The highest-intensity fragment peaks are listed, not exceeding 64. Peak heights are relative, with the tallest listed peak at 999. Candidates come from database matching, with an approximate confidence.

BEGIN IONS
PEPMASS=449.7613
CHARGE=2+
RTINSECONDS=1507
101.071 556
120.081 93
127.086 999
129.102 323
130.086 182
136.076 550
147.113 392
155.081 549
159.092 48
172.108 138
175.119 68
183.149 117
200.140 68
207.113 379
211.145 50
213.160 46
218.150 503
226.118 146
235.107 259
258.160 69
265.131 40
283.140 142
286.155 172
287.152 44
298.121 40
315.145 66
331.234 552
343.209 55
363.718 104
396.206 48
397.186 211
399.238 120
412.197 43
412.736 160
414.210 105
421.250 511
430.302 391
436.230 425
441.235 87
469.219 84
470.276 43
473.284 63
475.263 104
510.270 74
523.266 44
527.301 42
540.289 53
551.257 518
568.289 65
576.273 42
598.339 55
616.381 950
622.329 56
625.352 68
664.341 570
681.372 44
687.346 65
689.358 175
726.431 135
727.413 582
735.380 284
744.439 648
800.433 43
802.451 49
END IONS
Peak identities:
147.113	y1
218.150	y2
331.234	y3
430.302	y4
616.381	y5
744.439	y6
421.250	y7 2+
155.081	b2
283.140	b3
469.219	b4
568.289	b5
681.372	b6
129.102	y1-H2O
130.086	y1-NH3
200.140	y2-H2O
727.413	y6-NH3
412.736	y7-NH3 2+
265.131	b3-H2O
551.257	b5-NH3
664.341	b6-NH3
735.380	b7-NH3
127.086	a2
540.289	a5
213.160	internal VL
226.118	internal PQ
258.160	internal WV-CO
286.155	internal WV
287.152	internal QW-CO
315.145	internal QW
399.238	internal WVL
412.197	internal PQW
470.276	internal WVLA
527.301	internal QWVL
101.071	imm(Q)
159.092	imm(W)
Peptide: GPQWVLAK (0.99)
PTMs: none
Theoretical neutral mass: 897.5072 Da
Observed mass: 897.508 Da

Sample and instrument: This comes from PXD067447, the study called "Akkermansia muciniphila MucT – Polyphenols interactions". Taxonomy: Akkermansia muciniphila ATCC BAA-835. Conditions of this sample: strain: MucT (ATCC BAA-835); material: cells; medium: basal medium; treatment: vehicle control; time: 21 h. The proteins were cleaved with trypsin. Note that the data were acquired on Orbitrap Exploris 480 with HCD fragmentation.